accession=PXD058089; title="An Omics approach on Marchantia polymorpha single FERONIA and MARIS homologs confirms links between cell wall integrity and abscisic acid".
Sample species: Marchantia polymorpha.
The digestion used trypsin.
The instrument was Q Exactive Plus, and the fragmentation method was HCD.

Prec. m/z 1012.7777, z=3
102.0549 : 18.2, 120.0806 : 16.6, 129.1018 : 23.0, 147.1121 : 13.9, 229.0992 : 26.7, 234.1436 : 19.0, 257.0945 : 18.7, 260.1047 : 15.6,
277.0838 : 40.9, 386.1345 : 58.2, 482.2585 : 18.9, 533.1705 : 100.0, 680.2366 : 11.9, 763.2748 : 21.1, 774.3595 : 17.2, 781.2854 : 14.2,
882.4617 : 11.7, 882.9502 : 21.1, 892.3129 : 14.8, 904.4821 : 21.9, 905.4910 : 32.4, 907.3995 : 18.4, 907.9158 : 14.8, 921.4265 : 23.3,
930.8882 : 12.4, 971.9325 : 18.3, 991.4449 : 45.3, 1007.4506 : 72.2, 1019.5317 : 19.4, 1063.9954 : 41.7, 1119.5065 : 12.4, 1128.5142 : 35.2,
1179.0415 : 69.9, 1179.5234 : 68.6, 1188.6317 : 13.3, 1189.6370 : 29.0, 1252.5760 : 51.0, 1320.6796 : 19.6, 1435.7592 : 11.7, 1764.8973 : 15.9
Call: C[+39.9949]IEM[+15.9949]FTEIAENKEDYDKFYETFSK (75%)
Neutral mass: 3035.311 Da
Ions assigned: [(102.0549, "immonium E"), (120.0806, "immonium F"), (129.1018, "y1-H2O"), (147.1121, "y1"), (229.0992, "a2"), (234.1436, "y2"), (257.0945, "b2"), (277.0838, "internal EM[+15.9949]"), (386.1345, "b3"), (482.2585, "y4"), (533.1705, "b4"), (680.2366, "b5"), (763.2748, "b6-H2O"), (774.3595, "y6"), (781.2854, "b6"), (892.3129, "b7-H2O"), (921.4265, "y7"), (971.9325, "y15++"), (991.4449, "parent-CH4SO+++"), (1007.4506, "y16++"), (1063.9954, "y17++"), (1119.5065, "y18-H2O++"), (1128.5142, "y18++"), (1179.0415, "y19++"), (1252.5760, "y20++")]